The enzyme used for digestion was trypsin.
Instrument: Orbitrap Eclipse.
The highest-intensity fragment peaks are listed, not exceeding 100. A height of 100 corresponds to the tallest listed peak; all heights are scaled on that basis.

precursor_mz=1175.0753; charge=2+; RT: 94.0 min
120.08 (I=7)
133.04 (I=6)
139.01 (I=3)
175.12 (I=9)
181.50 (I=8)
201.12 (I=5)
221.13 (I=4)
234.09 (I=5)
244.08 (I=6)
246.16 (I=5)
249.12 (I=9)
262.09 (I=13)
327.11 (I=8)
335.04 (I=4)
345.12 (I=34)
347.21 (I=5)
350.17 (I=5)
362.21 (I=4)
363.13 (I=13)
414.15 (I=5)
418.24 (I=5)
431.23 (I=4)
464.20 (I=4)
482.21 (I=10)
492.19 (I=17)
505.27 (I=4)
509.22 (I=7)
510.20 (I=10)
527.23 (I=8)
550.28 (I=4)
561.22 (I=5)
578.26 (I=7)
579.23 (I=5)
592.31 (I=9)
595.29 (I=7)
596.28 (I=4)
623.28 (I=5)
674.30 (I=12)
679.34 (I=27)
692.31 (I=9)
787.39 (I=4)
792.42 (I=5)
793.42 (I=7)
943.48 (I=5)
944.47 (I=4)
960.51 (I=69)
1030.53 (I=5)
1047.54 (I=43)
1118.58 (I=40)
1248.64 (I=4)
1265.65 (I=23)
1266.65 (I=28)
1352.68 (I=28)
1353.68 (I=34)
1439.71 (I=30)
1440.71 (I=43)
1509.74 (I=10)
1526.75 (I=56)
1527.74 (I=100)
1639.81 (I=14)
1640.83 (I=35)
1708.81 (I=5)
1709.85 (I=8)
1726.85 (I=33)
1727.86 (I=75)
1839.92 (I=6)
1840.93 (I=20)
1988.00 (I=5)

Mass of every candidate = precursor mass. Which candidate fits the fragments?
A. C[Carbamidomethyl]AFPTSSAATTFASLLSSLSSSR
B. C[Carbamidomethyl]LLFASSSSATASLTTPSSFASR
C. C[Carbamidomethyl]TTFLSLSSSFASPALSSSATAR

Option C, C[Carbamidomethyl]TTFLSLSSSFASPALSSSATAR. How many b and y ions does each candidate match? 1 for A, 1 for B and 22 for C.

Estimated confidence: 99%
Peak annotations: y1 = 175.12 | y2 = 246.16 | y3 = 347.21 | y4 = 418.24 | y5 = 505.27 | y6 = 592.31 | y7 = 679.34 | y8 = 792.42 | y10 = 960.51 | y11 = 1047.54 | y12 = 1118.58 | y13 = 1265.65 | y14 = 1352.68 | y15 = 1439.71 | y16 = 1526.75 | y17 = 1639.81 | y18 = 1726.85 | y19 = 1839.92 | b2 = 262.09 | b3 = 363.13 | b4 = 510.20 | b5 = 623.28 | y10-NH3 = 943.48 | y11-NH3 = 1030.53 | y13-NH3 = 1248.64 | y16-NH3 = 1509.74 | y18-NH3 = 1709.85 | b2-H2O = 244.08 | b3-H2O = 345.12 | b4-H2O = 492.19 | b6-H2O = 692.31 | a1 = 133.04 | a2 = 234.09 | a4 = 482.21 | a5 = 595.29 | int(LS) = 201.12 | int(TF-CO) = 221.13 | int(TF) = 249.12 | int(TFL) = 362.21 | immonium F = 120.08 | y14 M+1 = 1353.68 | y15 M+1 = 1440.71 | y16 M+1 = 1527.74